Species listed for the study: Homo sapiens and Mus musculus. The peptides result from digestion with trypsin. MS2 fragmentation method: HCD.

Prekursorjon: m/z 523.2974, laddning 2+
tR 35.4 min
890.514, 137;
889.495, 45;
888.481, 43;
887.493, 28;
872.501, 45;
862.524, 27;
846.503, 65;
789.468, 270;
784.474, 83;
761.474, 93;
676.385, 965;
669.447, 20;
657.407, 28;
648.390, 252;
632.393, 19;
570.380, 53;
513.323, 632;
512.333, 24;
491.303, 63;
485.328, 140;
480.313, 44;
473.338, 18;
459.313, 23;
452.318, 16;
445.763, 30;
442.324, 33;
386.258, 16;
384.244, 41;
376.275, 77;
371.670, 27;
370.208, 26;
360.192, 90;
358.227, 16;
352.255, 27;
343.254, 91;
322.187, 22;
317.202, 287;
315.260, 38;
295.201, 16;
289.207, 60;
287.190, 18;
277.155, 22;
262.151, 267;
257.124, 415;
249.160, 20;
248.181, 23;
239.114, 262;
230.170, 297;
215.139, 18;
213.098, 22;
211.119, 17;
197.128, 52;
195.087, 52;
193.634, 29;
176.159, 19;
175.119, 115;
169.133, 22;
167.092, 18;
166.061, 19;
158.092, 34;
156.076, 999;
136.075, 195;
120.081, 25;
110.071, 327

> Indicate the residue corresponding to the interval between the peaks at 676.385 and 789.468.
Difference 113.083, in line with leucine or isoleucine (L/I) (residue mass 113.084).

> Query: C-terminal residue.
Histidine, i.e. H.

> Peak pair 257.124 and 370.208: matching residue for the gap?
Taking the difference yields 113.084, in agreement with leucine or isoleucine (L/I), residue mass 113.084.

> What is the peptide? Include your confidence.
[+229.1629]-SPVYITH, 90%

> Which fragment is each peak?
Imm-H at 110.071; Imm-Y at 136.075; y1 at 156.076; internal PV-28 at 169.133; internal PV at 197.128; internal IT at 215.139; intact tag at 230.170; y2-18 at 239.114; internal YI-28 at 249.160; y2 at 257.124; internal YI at 277.155; a1 at 289.207; b1 at 317.202; internal PVY at 360.192; y3 at 370.208; a2 at 386.258; a3 at 485.328; b3 at 513.323; a4 at 648.390; b4 at 676.385; a5 at 761.474; b5 at 789.468; a6 at 862.524; b6-18 at 872.501; b6 at 890.514

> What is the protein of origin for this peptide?
Putative gag-pol protein (gag-pol, A0A346I7J8, Mus musculus), residues 723 to 729; it is shared, with other genes numbering 5.